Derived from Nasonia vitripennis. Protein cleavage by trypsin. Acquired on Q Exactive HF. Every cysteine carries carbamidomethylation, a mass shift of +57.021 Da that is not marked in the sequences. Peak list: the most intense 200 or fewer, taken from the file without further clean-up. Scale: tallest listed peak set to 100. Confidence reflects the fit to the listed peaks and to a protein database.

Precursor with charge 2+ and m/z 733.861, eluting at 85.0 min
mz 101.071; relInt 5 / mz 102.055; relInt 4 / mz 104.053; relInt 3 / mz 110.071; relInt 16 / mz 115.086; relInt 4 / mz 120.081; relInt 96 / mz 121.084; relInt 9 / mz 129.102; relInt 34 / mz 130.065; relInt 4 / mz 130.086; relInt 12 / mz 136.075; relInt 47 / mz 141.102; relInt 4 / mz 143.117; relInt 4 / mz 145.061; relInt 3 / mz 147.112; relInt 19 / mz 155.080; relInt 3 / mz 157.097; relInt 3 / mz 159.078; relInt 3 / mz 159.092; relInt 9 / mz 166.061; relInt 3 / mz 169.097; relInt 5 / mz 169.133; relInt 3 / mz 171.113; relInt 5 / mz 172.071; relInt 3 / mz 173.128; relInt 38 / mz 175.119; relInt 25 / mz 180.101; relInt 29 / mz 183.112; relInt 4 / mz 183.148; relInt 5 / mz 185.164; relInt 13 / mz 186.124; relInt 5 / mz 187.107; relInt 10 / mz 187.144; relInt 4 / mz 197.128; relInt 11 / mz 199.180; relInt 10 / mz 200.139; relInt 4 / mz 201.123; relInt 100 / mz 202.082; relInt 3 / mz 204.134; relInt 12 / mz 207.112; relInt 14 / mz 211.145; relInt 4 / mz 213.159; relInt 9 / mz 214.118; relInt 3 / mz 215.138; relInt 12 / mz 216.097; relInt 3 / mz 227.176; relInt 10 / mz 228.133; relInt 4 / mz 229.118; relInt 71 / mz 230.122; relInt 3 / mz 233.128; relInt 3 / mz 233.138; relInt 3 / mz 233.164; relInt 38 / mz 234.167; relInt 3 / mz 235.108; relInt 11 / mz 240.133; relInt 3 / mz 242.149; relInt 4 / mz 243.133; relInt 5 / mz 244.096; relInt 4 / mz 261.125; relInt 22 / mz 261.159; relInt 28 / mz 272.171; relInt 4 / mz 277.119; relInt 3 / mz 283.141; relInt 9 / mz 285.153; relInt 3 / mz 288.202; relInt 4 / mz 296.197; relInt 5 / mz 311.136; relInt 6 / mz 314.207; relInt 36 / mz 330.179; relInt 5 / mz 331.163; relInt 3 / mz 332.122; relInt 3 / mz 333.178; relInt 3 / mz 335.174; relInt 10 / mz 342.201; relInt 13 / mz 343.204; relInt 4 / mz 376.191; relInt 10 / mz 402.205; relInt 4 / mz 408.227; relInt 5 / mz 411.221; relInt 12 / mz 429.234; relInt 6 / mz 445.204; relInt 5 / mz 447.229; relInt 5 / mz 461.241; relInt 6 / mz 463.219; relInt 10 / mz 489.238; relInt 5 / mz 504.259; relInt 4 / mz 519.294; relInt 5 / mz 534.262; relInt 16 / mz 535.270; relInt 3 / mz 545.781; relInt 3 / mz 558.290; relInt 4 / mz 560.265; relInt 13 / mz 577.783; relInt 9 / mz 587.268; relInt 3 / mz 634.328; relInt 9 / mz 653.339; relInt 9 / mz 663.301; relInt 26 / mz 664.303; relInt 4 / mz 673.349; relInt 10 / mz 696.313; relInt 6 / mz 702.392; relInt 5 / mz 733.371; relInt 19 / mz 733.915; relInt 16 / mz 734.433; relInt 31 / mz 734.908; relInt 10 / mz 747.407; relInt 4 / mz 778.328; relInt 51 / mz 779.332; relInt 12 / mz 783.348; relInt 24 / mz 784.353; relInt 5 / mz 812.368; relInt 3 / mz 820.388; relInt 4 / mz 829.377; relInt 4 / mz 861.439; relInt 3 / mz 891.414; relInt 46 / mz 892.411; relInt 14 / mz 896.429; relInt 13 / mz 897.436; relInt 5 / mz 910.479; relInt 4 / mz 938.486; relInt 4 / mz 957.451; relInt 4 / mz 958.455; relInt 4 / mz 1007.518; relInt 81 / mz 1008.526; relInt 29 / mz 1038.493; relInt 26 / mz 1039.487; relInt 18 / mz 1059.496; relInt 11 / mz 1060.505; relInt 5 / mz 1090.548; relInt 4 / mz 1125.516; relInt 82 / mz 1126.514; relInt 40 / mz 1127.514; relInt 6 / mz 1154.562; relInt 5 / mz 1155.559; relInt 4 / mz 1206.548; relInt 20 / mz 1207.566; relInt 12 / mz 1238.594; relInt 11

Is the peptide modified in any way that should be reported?
No, none to report.

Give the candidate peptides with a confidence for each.
DLISFLDESASNR (99%)

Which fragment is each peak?
175.12 (y1), 376.19 (y3), 447.23 (y4), 534.26 (y5), 663.30 (y6), 778.33 (y7), 891.41 (y8), 1038.49 (y9), 1125.52 (y10), 1238.59 (y11), 229.12 (b2), 342.20 (b3), 429.23 (b4), 411.22 (b4-18), 558.29 (b5-18), 201.12 (a2), 314.21 (a3), 159.08 (internal-SA), 199.18 (internal-LI-28), 202.08 (internal-SN), 207.11 (internal-SF-28), 227.18 (internal-LI), 233.16 (internal-FL-28), 235.11 (internal-SF), 261.16 (internal-FL), 463.22 (internal-SFLD), 102.06 (imm(E)), 120.08 (imm(F)), 121.08 (imm(F) isotope), 230.12 (b2 isotope), 234.17 (internal-FL-28 isotope), 343.20 (b3 isotope), 535.27 (y5 isotope), 664.30 (y6 isotope), 779.33 (y7 isotope), 892.41 (y8 isotope), 1126.51 (y10 isotope), 1127.51 (y10 2nd isotope)

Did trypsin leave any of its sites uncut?
It has none.